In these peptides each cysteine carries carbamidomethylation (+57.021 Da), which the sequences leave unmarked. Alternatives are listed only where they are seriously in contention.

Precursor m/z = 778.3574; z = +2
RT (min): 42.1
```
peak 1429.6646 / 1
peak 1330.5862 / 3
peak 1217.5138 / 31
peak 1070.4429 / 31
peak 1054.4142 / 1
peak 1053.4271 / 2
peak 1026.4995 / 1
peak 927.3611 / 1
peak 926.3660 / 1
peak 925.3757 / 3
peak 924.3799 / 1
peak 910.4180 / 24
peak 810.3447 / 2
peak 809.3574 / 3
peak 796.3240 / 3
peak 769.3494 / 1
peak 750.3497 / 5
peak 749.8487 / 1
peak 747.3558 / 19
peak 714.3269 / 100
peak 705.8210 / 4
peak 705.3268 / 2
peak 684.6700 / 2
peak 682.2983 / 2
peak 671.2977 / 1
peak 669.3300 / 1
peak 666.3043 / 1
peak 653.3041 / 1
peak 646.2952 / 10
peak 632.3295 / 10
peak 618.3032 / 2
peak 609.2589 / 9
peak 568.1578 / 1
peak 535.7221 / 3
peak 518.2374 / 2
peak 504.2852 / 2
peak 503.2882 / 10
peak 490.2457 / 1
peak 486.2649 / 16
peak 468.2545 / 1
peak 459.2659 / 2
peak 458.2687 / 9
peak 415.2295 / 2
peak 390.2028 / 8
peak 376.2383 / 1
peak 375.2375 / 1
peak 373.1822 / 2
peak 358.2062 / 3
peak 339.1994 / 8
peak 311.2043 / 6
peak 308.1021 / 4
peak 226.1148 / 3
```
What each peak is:
| m/z | ion |
|---|---|
| 226.1148 | b3 |
| 308.1021 | int. FC |
| 311.2043 | a4 |
| 339.1994 | b4 |
| 358.2062 | int. PIF |
| 373.1822 | y3-NH3 |
| 390.2028 | y3 |
| 458.2687 | a5 |
| 468.2545 | b5-H2O |
| 486.2649 | b5 |
| 503.2882 | y4 |
| 518.2374 | int. PIFC |
| 535.7221 | y8²⁺ |
| 609.2589 | y9²⁺ |
| 618.3032 | a6 |
| 632.3295 | y5 |
| 646.2952 | b6 |
| 705.3268 | y11-H2O²⁺ |
| 705.8210 | y11-NH3²⁺ |
| 714.3269 | y11²⁺ |
| 747.3558 | y6 |
| 749.8487 | y12²⁺ |
| 769.3494 | prec-H2O²⁺ |
| 796.3240 | int. PIFCYD |
| 809.3574 | b7 |
| 910.4180 | y7 |
| 924.3799 | b8 |
| 1053.4271 | b9 |
| 1070.4429 | y8 |
| 1217.5138 | y9 |
| 1330.5862 | y10 |
Best candidate: GAPIFCYDEINTR
Certainty: confident
PTMs: only the fixed ones; Formula: C68H102N18O22S; Monoisotopic mass: 1554.7137 Da; Mass error: -8.6 ppm; Intensity explained: 90%; Neutral mass: 1554.700 Da; Order not fixed by the main ion series: N11-R13

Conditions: The sample: organism: Macaca fascicularis; material: sperm. Peptides were generated by digestion with trypsin. The mass spectrometer was timsTOF Pro.